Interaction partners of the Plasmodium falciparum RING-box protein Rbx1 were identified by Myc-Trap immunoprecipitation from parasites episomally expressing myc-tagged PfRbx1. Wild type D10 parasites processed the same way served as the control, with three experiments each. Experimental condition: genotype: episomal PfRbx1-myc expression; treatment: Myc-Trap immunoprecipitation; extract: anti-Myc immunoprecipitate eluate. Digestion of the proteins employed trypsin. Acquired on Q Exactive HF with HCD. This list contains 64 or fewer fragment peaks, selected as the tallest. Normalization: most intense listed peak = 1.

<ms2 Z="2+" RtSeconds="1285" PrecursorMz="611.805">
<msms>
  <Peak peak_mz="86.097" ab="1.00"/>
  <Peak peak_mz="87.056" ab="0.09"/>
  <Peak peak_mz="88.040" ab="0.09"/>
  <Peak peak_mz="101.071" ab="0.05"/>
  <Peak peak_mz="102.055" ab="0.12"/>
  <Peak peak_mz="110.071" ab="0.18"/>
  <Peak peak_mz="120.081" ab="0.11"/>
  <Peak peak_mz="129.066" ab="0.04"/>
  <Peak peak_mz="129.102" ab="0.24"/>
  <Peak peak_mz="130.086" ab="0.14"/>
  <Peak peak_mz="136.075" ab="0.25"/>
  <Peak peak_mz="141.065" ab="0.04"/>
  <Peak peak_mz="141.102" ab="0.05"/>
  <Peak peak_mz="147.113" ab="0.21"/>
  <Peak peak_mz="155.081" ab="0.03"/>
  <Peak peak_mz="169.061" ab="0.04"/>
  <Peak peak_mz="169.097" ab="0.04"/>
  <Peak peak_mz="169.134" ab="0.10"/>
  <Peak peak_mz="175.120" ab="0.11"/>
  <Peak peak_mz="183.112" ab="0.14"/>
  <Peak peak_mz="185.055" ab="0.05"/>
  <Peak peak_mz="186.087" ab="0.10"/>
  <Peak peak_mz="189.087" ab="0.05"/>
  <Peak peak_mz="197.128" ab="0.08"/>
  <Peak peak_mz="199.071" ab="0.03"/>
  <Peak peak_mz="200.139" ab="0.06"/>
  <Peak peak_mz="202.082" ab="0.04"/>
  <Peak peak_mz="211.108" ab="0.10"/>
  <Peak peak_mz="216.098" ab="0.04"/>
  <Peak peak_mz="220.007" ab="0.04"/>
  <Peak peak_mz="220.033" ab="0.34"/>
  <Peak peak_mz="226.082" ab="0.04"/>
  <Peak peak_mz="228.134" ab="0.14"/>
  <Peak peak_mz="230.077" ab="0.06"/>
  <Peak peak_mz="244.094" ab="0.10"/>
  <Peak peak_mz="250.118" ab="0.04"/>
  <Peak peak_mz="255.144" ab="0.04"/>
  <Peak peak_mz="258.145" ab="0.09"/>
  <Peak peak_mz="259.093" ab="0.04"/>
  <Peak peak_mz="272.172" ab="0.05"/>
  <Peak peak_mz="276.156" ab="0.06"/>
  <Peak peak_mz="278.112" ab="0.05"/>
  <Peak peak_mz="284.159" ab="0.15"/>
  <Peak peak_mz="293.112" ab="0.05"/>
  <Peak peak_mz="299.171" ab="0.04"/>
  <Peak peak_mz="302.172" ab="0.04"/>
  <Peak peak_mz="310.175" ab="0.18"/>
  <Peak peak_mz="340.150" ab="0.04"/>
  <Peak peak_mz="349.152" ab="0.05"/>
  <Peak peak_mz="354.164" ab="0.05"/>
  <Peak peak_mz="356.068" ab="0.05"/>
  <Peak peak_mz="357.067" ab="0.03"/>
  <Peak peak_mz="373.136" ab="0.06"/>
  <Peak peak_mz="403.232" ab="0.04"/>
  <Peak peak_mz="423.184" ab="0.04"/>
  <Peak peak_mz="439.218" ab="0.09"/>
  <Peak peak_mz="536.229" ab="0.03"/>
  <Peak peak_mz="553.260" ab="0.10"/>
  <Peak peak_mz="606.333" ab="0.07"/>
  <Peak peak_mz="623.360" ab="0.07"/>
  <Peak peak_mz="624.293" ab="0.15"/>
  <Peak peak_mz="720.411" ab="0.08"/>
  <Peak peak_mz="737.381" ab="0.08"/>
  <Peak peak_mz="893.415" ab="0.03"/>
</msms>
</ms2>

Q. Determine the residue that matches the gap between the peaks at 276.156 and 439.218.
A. The match is tyrosine (Y): gap 163.062, residue mass 163.063.

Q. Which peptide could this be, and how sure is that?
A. LNEEIANYEK
Chance of being right: 0.99

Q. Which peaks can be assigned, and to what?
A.
  86.097 Imm-L/I
  136.075 Imm-Y
  129.102 y1-H2O
  147.113 y1
  624.293 y5
  228.134 b2
  130.086 y1-NH3
  102.055 Imm-E
  553.260 y4
  211.108 b2-NH3
  244.094 int. NE
  186.087 int. AN
  87.056 Imm-N
  439.218 y3
  258.145 y2-H2O
  737.381 y6
  200.139 a2
  276.156 y2
  373.136 int. NEE
  293.112 int. YE
  349.152 int. ANY
  278.112 int. NY
  340.150 b3-NH3
  299.171 int. IAN
  259.093 int. EE
  216.098 int. NE-CO
  250.118 int. NY-CO
  226.082 int. NE-H2O
  536.229 y4-NH3

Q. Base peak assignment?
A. m/z 86.097 is due to Imm-L/I, that is, the immonium ion of leucine or isoleucine.

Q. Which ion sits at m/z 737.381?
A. The ion at m/z 737.381 is y6, corresponding to the last 6 residues (IANYEK), charge 1+.